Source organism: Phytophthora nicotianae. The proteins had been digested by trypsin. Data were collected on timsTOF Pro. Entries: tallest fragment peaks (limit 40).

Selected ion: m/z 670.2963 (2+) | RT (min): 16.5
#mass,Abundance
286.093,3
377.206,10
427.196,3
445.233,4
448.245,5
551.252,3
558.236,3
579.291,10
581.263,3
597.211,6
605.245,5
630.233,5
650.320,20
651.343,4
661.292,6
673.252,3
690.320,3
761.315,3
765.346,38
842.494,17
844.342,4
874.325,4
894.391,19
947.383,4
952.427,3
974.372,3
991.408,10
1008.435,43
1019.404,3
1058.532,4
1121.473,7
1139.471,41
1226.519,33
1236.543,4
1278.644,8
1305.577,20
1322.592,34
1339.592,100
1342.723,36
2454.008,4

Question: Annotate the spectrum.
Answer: 377.21 [y3], 448.25 [y4], 579.29 [y5], 650.32 [y6], 765.35 [y7], 894.39 [y8], 1008.44 [y9], 1139.47 [y10], 1226.52 [y11], 761.32 [b7], 991.41 [y9-NH3], 1121.47 [y10-H2O], 605.25 [y11-NH3 2+], 673.25 [b6-NH3], 661.29 [p-H2O 2+], 1339.59 [p]

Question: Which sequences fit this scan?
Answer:
1) LSMNEDAMATEK	99%

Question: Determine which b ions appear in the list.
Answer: b7.

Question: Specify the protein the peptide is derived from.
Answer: Transaldolase (AM587_10015854, W2LGM5), residues 298 to 309 (not unique: other genes encoding it, 1).